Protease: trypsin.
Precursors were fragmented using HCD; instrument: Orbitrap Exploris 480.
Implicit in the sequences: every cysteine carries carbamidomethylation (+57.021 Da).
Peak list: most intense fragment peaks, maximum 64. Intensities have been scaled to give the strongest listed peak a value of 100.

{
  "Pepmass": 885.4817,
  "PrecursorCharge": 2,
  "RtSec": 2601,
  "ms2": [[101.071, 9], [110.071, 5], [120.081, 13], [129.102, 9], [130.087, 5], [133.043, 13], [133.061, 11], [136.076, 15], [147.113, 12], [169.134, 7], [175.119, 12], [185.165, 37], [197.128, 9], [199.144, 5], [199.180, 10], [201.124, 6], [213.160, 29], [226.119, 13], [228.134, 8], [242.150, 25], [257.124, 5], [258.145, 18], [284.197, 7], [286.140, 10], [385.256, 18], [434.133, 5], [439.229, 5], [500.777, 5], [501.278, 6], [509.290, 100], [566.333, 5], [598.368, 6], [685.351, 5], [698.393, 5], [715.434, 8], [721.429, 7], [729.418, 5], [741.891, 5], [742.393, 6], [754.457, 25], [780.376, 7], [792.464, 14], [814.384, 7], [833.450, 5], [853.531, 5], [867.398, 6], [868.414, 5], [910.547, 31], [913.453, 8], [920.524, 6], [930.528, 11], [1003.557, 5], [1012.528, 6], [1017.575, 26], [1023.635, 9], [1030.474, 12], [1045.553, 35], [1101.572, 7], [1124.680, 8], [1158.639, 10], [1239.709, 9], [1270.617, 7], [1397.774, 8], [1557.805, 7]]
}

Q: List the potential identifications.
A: VICGTDTLGVGVNVPIR
Posterior probability: 0.99
Other candidates: none

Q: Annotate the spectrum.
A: 133.043: immonium C(cam), 175.119: y1, 185.165: a2, 213.160: b2, 385.256: y3, 434.133: internal-CGTD, 598.368: y5, 754.457: y7, 853.531: y8, 910.547: y9, 1023.635: y10, 1124.680: y11, 1239.709: y12, 1397.774: y14, 1557.805: y15

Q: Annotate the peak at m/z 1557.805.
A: Ion y15 is the peak at m/z 1557.805: the last 15 residues (CGTDTLGVGVNVPIR), charge 1+.

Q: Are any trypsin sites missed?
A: There are none.